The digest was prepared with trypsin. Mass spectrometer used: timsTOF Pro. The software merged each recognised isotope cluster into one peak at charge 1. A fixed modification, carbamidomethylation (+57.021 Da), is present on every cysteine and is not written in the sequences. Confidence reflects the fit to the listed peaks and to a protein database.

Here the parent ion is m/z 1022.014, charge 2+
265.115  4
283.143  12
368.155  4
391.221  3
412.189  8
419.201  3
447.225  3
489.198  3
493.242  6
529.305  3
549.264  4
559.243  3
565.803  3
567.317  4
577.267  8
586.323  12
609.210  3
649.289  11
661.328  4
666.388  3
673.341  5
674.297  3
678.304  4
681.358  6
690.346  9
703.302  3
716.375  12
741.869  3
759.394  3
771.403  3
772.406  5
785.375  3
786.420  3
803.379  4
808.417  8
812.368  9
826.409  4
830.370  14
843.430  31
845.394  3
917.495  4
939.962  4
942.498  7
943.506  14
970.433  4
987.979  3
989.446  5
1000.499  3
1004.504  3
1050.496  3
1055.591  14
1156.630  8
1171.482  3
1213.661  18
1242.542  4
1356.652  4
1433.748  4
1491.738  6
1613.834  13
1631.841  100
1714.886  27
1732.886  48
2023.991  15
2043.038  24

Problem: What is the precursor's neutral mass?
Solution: 2042.013 Da; that is (m/z − 1.00728) times 2.

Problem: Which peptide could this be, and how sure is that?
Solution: FYTPTGYGTLVQEGGSPIR, confident, 99%

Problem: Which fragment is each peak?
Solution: 283.143 = a(2), 412.189 = b(3), 529.305 = y(5), 586.323 = y(6), 649.289 = b(6)-18, 759.394 = y(15)-17^2, 812.368 = b(7)-18, 826.409 = y(8)-17, 830.370 = b(7), 843.430 = y(8), 939.962 = y(18)-17^2, 942.498 = y(9), 970.433 = b(9)-18, 1055.591 = y(10), 1156.630 = y(11), 1213.661 = y(12), 1433.748 = y(14), 1613.834 = y(16)-18, 1631.841 = y(16), 1714.886 = y(17)-18, 1732.886 = y(17)

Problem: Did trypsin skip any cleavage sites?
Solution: There are none.

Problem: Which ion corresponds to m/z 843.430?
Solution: For m/z 843.430, the assignment is y(8): the last 8 residues (QEGGSPIR), charge 1+.

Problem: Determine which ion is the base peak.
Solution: The peak at m/z 1631.841 is y(16): the last 16 residues (PTGYGTLVQEGGSPIR), charge 1+.

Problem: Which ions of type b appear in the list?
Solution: b3 and b7.